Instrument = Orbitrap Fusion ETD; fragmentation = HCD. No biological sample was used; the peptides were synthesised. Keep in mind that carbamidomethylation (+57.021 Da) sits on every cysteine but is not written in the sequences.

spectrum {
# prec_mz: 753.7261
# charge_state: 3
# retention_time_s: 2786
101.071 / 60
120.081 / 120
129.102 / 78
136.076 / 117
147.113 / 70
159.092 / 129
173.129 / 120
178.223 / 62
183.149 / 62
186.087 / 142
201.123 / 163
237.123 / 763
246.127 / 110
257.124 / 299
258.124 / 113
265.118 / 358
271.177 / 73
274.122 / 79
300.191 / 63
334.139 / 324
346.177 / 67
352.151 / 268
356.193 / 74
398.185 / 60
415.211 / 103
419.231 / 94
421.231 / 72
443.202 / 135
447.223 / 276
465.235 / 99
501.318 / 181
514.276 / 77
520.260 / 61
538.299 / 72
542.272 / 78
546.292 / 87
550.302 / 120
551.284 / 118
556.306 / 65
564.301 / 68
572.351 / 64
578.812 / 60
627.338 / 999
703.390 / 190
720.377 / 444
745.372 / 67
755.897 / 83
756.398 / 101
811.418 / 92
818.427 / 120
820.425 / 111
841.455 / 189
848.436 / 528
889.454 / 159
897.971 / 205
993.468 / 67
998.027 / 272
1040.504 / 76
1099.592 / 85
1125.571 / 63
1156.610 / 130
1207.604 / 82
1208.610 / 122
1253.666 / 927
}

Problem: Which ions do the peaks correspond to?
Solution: 147.113 -> y1; 501.318 -> y4; 572.351 -> y5; 703.390 -> y6; 818.427 -> y7; 889.454 -> y8; 1099.592 -> y10; 550.302 -> y10^2; 1156.610 -> y11; 578.812 -> y11^2; 1253.666 -> y12; 627.338 -> y12^2; 720.377 -> y13^2; 755.897 -> y14^2; 848.436 -> y16^2; 897.971 -> y17^2; 998.027 -> y19^2; 265.118 -> b2; 352.151 -> b3; 465.235 -> b4; 564.301 -> b5; 820.425 -> b8; 129.102 -> y1-H2O; 811.418 -> y15-NH3^2; 334.139 -> b3-H2O; 447.223 -> b4-H2O; 546.292 -> b5-H2O; 237.123 -> a2; 173.129 -> int(SL-CO); 186.087 -> int(GQ); 201.123 -> int(SL); 257.124 -> int(GQA); 258.124 -> int(AW); 300.191 -> int(SLV); 356.193 -> int(VGQA); 443.202 -> int(GQAW); 551.284 -> int(PGPLAD); 101.071 -> Q immonium; 136.076 -> Y immonium; 159.092 -> W immonium; 756.398 -> y14^2+i

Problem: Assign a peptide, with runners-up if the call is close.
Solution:
1) TYSLVGQAWPGPLADMAPTRK - firm

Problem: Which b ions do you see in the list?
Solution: b2, b3, b4, b5 and b8.